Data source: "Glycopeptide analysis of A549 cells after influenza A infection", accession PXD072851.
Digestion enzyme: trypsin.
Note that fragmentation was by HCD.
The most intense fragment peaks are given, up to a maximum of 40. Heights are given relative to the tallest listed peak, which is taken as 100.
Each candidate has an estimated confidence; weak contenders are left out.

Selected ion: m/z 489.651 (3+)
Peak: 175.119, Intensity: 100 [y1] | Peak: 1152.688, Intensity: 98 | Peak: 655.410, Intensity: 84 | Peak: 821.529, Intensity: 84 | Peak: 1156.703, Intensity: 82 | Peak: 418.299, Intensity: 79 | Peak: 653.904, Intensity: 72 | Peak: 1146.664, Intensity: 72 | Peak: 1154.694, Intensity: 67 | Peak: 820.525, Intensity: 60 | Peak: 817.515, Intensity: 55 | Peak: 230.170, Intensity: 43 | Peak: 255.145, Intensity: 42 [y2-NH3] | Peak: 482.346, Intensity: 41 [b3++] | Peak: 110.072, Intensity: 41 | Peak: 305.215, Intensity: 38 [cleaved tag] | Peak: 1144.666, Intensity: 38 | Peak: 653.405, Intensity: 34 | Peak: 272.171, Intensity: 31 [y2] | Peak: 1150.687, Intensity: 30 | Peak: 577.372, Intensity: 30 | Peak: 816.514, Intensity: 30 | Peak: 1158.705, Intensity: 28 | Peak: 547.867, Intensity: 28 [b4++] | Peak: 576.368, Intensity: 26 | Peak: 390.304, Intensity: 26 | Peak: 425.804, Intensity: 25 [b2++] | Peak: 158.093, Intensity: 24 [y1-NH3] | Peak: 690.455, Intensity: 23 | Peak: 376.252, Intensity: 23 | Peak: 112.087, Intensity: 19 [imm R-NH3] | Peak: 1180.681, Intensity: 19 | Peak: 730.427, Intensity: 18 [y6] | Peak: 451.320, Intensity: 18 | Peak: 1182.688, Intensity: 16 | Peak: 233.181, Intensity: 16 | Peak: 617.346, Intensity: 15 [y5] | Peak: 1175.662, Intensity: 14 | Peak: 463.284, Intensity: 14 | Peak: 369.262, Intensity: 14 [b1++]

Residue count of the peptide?
The peptide is 7 residues long.

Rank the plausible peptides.
[+304.2071]-K[+304.2071]LLMTPR
Probability: 99%